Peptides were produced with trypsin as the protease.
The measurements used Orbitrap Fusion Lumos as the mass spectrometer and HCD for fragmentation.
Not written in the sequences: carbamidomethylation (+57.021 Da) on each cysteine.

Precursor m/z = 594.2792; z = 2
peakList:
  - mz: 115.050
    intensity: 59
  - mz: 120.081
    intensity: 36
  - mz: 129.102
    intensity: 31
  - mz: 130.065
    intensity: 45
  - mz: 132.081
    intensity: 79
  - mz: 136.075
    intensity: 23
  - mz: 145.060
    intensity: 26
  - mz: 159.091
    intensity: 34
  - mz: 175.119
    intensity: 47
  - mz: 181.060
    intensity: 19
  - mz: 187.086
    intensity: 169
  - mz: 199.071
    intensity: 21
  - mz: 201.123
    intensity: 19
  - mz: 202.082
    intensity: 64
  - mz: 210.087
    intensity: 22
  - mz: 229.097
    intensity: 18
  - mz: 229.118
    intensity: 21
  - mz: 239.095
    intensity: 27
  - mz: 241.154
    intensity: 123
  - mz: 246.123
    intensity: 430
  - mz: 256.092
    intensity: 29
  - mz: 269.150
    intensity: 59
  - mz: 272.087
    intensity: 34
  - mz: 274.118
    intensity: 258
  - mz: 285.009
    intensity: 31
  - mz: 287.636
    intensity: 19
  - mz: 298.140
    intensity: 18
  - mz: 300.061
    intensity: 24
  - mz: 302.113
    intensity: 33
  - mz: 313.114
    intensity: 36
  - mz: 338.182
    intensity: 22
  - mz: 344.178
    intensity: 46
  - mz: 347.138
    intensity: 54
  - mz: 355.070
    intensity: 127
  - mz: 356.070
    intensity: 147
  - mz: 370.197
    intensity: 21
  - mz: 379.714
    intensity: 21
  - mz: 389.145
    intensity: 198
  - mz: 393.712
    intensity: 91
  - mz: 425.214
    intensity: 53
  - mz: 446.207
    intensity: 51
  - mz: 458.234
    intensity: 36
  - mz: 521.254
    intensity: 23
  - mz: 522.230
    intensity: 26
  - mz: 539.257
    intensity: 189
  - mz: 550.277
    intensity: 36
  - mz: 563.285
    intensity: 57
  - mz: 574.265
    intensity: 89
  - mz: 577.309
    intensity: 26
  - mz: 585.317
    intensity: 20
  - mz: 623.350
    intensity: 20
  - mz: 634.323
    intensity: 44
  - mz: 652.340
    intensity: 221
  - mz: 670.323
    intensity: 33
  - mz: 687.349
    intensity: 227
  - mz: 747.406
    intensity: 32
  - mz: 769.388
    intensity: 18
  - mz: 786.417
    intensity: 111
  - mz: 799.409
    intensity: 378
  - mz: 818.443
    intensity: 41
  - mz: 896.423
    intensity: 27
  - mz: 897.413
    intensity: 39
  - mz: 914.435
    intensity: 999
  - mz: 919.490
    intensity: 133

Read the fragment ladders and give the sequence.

The neutral mass calculated from the precursor m/z 594.2792 and charge 2+ is 1186.544 Da.

y fragments, read from the C-terminus, starting with one water and one proton (19.018):
y1 175.119: +156.101 = R
y2 338.182: +163.063 = Y
y3 425.214: +87.032 = S
y4 539.257: +114.043 = N
y5 652.340: +113.083 = L/I
y6 799.409: +147.069 = F
y7 914.435: +115.026 = D
Delta mass, final y ion to intact peptide (MH+): 273.12 = a gap, perhaps C(+57.02) + L/I, or S + W

Reading from the N-terminal end, the b series starts at a proton (1.007):
b2 274.118: +273.111 = a gap, perhaps C(+57.02) + L/I, or S + W
b3 389.145: +115.027 = D

Sequence with mass gaps: (273.111 Da)DFLNSYR. Any L could be I.

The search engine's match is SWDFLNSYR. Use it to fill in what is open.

The gap of 273.111 is SW, calculated 273.111.
Total: 1186.541 Da calculated, 1186.544 Da from the precursor.

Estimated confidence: 0.99
Fragment matches: 120.081 = Imm-F; 136.075 = Imm-Y; 159.091 = Imm-W; 175.119 = y1; 202.082 = NS internal; 246.123 = a2; 274.118 = b2; 302.113 = WD internal; 338.182 = y2; 389.145 = b3; 425.214 = y3; 522.230 = y4-NH3; 539.257 = y4; 652.340 = y5; 799.409 = y6; 896.423 = y7-H2O; 897.413 = y7-NH3; 914.435 = y7